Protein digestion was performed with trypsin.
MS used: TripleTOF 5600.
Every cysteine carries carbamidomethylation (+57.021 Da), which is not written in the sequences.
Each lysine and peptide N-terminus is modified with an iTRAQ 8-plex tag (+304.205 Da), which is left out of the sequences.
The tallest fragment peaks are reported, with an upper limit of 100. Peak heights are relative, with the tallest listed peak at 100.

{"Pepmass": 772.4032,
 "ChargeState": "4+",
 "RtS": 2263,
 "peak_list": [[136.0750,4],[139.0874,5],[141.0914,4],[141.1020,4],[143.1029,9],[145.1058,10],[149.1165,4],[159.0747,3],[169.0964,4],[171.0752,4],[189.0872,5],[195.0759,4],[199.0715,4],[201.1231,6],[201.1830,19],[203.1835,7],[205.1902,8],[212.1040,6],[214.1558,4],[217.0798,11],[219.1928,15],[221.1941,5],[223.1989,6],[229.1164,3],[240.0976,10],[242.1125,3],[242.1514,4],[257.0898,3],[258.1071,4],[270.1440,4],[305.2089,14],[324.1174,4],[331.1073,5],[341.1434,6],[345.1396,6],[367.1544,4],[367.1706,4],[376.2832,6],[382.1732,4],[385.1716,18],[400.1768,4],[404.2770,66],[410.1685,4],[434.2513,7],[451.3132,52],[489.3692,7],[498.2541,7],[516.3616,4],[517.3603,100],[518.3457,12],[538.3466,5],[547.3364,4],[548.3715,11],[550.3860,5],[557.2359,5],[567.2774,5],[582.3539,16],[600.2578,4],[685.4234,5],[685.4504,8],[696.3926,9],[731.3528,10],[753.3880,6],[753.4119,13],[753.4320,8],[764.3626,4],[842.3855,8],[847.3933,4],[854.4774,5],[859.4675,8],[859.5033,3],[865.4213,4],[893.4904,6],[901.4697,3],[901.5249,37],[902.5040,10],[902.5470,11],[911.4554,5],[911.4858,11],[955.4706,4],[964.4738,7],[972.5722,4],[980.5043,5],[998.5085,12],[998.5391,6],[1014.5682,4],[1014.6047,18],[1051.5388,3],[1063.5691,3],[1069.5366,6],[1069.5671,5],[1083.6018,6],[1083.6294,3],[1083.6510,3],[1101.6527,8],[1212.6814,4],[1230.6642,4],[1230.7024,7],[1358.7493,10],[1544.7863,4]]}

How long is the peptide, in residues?
The peptide is 25 residues long.

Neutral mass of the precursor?
3085.584 Da, the result of (m/z minus 1.00728) times 4.

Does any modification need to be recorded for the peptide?
No.

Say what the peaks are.
b2+ (517.36) | b1+ (404.28) | y1+ (451.31) | b6+ (901.52) | internal PATD (385.17) | b7+ (1014.60) | y2+ (582.35) | cleaved tag (305.21) | y6+ (911.49) | internal TD (217.08) | b10+ (1358.75) | internal EQ-H2O (240.10) | y3+ (696.39) | b4+ (685.45) | b8+ (1101.65) | y4+ (753.43) | a2+ (489.37) | internal PATDL (498.25) | b9+ (1230.70) | internal SEQ (345.14) | y6-H2O+ (893.49) | y7+ (998.54) | a1+ (376.28) | internal LS (201.12) | y8+ (1069.57) | internal ST (189.09) | y7-H2O+ (980.50) | y5+ (854.48) | internal ST-H2O (171.08) | internal TD-H2O (199.07) | b9-H2O+ (1212.68) | internal PAT (270.14) | internal PA-CO (141.10) | internal EQ (258.11) | internal PA (169.10) | internal DL (229.12) | b8-H2O+ (1083.63) | y8-H2O+ (1051.54) | internal GT (159.07)

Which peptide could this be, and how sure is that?
#1 VIPATDLSEQISTAGTEASGTGNMK | 99%

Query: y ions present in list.
y1, y2, y3, y4, y5, y6, y7 and y8.

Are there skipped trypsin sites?
No site was missed.